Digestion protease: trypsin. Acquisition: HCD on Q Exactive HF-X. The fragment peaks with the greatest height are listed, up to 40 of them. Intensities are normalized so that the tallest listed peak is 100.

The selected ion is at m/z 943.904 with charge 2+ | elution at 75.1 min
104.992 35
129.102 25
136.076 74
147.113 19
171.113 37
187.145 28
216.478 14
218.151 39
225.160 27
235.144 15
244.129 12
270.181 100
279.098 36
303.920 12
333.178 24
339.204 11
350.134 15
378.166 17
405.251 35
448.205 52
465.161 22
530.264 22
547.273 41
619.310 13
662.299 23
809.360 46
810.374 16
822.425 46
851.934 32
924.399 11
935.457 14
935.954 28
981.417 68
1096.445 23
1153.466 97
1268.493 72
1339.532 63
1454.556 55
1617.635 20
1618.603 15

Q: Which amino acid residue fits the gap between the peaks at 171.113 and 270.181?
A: Spacing 99.068 -> valine (V), residue mass 99.068.

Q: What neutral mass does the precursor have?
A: 1885.793 Da, where the mass equals 2 times (m/z − 1.00728).

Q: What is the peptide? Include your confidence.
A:
1) LGVYDADGDGDFDVDDAK | 0.99

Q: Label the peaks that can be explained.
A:
  129.102 y1-18
  136.076 immonium Y
  147.113 y1
  171.113 b2
  218.151 y2
  270.181 b3
  279.098 int(YD)
  333.178 y3
  350.134 int(YDA)
  378.166 int(VYD)
  448.205 y4
  465.161 int(YDAD)
  530.264 b5-18
  547.273 y5
  619.310 b6
  662.299 y6
  924.399 y8
  981.417 y9
  1096.445 y10
  1153.466 y11
  1268.493 y12
  1339.532 y13
  1454.556 y14
  1617.635 y15

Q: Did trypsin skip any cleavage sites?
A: It has none.